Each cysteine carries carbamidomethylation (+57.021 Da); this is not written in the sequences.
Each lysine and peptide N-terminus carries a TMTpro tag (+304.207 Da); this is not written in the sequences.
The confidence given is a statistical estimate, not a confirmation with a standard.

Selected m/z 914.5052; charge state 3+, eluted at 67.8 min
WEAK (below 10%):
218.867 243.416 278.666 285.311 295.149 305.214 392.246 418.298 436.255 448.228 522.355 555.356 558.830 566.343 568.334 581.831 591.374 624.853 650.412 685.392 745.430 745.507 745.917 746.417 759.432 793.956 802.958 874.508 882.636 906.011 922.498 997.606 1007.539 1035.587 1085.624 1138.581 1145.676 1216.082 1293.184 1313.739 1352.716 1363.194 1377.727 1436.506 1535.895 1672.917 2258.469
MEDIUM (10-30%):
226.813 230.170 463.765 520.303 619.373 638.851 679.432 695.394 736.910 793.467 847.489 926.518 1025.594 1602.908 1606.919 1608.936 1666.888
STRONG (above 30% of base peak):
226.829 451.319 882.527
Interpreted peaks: 451.319 y1, 522.355 y2, 650.412 y3, 1007.539 y7, 1138.581 y8, 1352.716 y10, 418.298 b1, 555.356 b2, 926.518 b5, 463.765 b5^2, 1025.594 b6, 581.831 b7^2, 638.851 b8^2, 695.394 b9^2, 745.917 b10^2, 736.910 b10-18^2, 305.214 tag ion, 746.417 b10^2 13C
Candidates:
* LHLEEVHNITIMGGQDQAK, 0.99
Mods: only the fixed ones
Chemical formula: C107[13C]14H199N29[15N]4O36S
Monoisotopic mass: 2740.4827 Da
Precursor error: +4.0 ppm
Cleavages seen: 13 of 18
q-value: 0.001
Measured neutral mass: 2740.494 Da
Order not fixed by the main ion series: L3-E5, G13-D16

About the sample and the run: The sample is from Bdellovibrio bacteriovorus HD100. Sample conditions: strain: HD100 and K-12 MG1655; material: cell pellet; genotype: wild type; medium: Ca/HEPES buffer. Peptides were produced with trypsin as the protease. The peptides were measured on Orbitrap Fusion Lumos.